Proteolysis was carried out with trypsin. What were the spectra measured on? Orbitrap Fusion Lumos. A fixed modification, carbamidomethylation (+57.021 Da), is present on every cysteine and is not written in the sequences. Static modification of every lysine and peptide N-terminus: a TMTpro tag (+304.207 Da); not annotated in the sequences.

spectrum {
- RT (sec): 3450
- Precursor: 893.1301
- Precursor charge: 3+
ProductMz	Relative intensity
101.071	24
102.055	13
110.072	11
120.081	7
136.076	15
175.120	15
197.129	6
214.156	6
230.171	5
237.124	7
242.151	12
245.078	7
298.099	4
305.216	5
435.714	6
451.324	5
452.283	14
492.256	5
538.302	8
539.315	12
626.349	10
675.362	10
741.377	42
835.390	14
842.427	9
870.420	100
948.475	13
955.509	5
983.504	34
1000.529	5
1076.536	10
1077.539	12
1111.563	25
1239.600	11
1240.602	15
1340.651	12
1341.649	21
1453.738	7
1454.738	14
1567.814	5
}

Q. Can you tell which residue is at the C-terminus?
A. Arginine [R].

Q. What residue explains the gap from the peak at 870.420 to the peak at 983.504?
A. The gap is 113.084, which matches leucine or isoleucine (L/I), residue mass 113.084.

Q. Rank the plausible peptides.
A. FSSDELQILTYQLCHTYVR
Confidence in the match: almost certain

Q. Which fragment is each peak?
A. b5 at 870.420 | b4 at 741.377 | b6 at 983.504 | b7 at 1111.563 | Q immonium at 101.071 | y9 isotope at 1240.602 | Y immonium at 136.076 | y1 at 175.120 | y6 at 835.390 | b1 at 452.283 | y7 at 948.475 | E immonium at 102.055 | y10 at 1340.651 | y8 isotope at 1077.539 | b2 at 539.315 | int LQ at 242.151 | H immonium at 110.072 | y9 at 1239.600 | y5 at 675.362 | b3 at 626.349 | y8 at 1076.536 | a5 at 842.427 | y4 at 538.302 | y11 at 1453.738 | F immonium at 120.081 | int DE at 245.078 | int LQ-28 at 214.156 | a6 at 955.509 | intact tag at 305.216 | int CH at 298.099

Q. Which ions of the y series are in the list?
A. y1, y4, y5, y6, y7, y8, y9, y10 and y11.

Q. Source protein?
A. Protein argonaute-2 (Ago2, Q8CJG0), residues 775 to 793; the same sequence is also encoded elsewhere (other genes: 1).